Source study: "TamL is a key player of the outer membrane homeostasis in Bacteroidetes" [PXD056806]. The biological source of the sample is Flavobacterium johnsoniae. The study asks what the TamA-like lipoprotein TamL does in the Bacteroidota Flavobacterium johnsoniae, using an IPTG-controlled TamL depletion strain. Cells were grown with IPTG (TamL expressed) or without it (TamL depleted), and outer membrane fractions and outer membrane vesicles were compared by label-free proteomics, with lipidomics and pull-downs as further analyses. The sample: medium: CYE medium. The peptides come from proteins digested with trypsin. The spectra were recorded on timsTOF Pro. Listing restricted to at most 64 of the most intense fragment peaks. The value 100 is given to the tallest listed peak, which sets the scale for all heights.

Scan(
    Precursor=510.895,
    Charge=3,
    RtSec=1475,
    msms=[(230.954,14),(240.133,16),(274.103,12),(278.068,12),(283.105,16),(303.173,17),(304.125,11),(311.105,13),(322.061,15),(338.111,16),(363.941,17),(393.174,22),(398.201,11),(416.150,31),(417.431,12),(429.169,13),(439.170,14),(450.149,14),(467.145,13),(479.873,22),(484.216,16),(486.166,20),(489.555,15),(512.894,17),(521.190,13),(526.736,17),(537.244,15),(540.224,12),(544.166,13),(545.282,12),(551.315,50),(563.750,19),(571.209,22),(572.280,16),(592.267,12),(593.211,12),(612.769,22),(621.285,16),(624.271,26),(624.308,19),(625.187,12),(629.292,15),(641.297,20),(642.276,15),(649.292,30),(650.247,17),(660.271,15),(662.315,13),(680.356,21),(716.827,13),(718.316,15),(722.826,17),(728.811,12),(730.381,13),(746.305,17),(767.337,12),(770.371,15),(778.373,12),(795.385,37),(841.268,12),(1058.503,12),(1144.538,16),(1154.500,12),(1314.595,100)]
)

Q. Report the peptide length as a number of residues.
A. A total of 13 residues.

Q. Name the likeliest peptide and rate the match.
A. SEGNSNFDEFEKK (prob. 99%)

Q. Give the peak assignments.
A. b3 (274.103), y6(2+) (398.201), int(DEFE) (521.190), y4 (551.315), y9-NH3(2+) (563.750), b6-H2O (571.209), y9(2+) (572.280), y10(2+) (629.292), y11-NH3(2+) (649.292), y5 (680.356), y6-NH3 (778.373), y6 (795.385), y11 (1314.595)